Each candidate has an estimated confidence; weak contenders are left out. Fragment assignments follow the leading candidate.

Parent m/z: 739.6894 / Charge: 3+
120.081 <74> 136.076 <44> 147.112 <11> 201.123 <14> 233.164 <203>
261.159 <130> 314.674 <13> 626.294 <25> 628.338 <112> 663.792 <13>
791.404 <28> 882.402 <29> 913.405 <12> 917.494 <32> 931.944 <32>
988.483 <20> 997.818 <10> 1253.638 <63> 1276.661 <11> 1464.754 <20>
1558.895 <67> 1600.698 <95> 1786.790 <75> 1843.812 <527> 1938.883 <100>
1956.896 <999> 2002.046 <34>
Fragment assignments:
1956.896: y18+
1843.812: y17+
233.164: a2+
261.159: b2+
1938.883: y18-H2O+
1600.698: y14+
1786.790: y16+
120.081: imm F
917.494: y8+
626.294: y11-H2O++
201.123: internal-IS
913.405: y17-H2O++
147.112: y1+
First choice: FIIGSVSEDNSEDEISNLVK plus a sodium ion in place of a proton (+21.982 Da), site not determined (0.40)
Neutral mass: 2216.046 Da

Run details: Source species: Mus musculus. Conditions of this sample: material: CD4+ effector T cells; extract: Strep-Tactin affinity purification of PD-1 complexes. Proteolytic enzyme: trypsin. The measurements were made on Orbitrap Fusion Lumos. The peak lists were processed by MaxQuant, which moves fragments of known charge to their 1+ m/z.